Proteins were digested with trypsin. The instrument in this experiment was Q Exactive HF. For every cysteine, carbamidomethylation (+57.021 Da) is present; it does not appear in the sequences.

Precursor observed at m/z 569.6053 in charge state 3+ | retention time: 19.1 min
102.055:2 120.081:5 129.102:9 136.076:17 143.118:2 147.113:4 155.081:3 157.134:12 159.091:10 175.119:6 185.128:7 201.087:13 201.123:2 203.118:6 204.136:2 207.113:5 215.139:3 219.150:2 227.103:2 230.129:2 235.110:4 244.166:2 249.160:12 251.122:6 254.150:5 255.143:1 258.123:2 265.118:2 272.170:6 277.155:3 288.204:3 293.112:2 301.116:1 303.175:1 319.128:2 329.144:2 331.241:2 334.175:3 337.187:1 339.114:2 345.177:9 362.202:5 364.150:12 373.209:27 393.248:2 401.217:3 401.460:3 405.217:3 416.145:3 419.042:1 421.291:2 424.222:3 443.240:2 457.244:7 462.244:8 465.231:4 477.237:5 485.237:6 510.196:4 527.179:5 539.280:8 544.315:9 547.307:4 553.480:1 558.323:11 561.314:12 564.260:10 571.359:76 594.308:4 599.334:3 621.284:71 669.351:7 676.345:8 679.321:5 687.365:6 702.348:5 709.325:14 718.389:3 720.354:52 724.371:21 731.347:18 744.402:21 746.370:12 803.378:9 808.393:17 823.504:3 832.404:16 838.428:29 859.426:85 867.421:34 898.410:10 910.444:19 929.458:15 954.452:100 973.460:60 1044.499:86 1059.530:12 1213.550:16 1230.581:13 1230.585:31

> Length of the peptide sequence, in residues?
Its length is 15 residues.

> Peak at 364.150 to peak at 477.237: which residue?
The peaks are 113.087 apart, matching leucine or isoleucine (L/I) with residue mass 113.084.

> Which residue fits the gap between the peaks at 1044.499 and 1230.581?
Observed difference: 186.082. Matching residue: tryptophan (W). Residue mass: 186.079.

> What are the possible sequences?
AEYIWADGNEGKPEK
Est. probability: 99%

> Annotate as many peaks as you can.
102.055: immonium E, 129.102: y1-H2O, 136.076: immonium Y, 147.113: y1, 159.091: immonium W, 201.087: b2, 301.116: internal-GNE, 364.150: b3, 373.209: y3, 416.145: internal-DGNE, 477.237: b4, 558.323: y5, 669.351: y6-H2O, 687.365: y6, 973.460: y9, 1044.499: y10, 1213.550: y11-NH3, 1230.581: y11
Apparently also in the isolation window: AISFVGSDSAGK, charge 2, m/z 569.79; its peaks: 185.128: b2, 204.136: y2, 362.202: y4, 564.260: y6, 621.284: y7, 720.354: y8, 867.421: y9, 954.452: y10